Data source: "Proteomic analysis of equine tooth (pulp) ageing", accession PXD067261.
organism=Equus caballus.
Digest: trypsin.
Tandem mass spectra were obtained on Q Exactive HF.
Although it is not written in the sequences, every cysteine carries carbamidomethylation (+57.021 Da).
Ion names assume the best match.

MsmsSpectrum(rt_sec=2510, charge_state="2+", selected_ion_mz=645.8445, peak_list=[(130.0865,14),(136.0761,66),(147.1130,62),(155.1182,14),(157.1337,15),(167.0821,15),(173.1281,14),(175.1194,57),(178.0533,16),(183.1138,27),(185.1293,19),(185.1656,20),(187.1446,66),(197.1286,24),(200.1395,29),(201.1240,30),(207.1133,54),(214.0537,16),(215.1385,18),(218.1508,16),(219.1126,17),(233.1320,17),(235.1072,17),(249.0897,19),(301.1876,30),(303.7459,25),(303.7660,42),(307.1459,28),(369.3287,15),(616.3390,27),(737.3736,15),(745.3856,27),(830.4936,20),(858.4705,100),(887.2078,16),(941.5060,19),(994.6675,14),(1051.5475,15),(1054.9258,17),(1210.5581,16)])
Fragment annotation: 175.1194 = y1 +R; 616.3390 = y5; 745.3856 = y6 +E; 858.4705 = y7 +L; 185.1293 = b2 +LA; 941.5060 = y8-64; 157.1337 = a2
Best hit: LATM(+15.99)LEALQER
How sure: very high
Theoretical neutral mass: 1289.6649 Da; Share of listed intensity explained: 24%; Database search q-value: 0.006; Neutral mass: 1289.674 Da; Residues the ladder does not order: L1-A2, T3-M4, A7-E10